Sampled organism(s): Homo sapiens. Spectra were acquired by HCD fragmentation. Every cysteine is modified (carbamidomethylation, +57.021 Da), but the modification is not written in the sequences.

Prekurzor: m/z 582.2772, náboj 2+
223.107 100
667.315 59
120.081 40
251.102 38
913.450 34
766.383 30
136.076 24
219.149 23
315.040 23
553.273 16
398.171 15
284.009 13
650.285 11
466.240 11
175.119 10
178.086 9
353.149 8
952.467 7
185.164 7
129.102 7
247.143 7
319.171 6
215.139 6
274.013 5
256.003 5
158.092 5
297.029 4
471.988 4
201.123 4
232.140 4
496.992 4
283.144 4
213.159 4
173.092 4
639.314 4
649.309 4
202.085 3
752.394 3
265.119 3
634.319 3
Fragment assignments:
| m/z | ion |
|---|---|
| 223.107 | a2 |
| 667.315 | y6 |
| 120.081 | imm(F) |
| 251.102 | b2 |
| 913.450 | y8 |
| 766.383 | y7 |
| 136.076 | imm(Y) |
| 219.149 | FV-CO internal |
| 553.273 | y5 |
| 398.171 | b3 |
| 650.285 | y6-NH3 |
| 466.240 | y4 |
| 175.119 | y1 |
| 247.143 | FV internal |
| 319.171 | y3 |
| 158.092 | y1-NH3 |
| 232.140 | y2 |
| 649.309 | y6-H2O |
Possible identities:
* SYFVNSFSGR (prob. 99%)
Modified residues: none | Formula: C53H74N14O16 | Theoretical neutral mass: 1162.5407 Da | Mass error: -0.8 ppm | Bond coverage: 8 of 9 | Protein's organism: Homo sapiens | Precursor neutral mass: 1162.540 Da